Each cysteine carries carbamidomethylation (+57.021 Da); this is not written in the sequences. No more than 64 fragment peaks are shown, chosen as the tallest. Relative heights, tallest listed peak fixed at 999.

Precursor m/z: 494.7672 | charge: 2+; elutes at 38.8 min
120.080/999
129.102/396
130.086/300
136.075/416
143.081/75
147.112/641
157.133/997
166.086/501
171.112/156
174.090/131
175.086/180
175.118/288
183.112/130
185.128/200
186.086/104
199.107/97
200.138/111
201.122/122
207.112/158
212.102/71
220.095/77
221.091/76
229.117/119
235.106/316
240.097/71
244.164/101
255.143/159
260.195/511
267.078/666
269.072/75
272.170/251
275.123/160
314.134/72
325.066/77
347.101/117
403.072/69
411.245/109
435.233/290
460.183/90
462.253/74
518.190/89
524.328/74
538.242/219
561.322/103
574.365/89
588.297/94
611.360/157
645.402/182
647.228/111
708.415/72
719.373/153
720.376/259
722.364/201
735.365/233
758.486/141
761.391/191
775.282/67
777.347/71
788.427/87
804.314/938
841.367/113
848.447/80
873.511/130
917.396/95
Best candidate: ANELVSDIK [75%]; another sequence or form [25%]
Neutral mass: 987.520 Da
Interpreted peaks:
147.112 → y1
260.195 → y2
462.253 → y4
561.322 → y5
186.086 → b2
129.102 → y1-H2O
130.086 → y1-NH3

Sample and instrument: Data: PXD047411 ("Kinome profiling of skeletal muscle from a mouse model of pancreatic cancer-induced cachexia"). Sample species: Mus musculus. Sample details: strain: C57BL/6J; material: quadriceps muscle; extract: multiplexed kinase inhibitor bead enrichment. Protease used: trypsin. Measured on Q Exactive HF (HCD).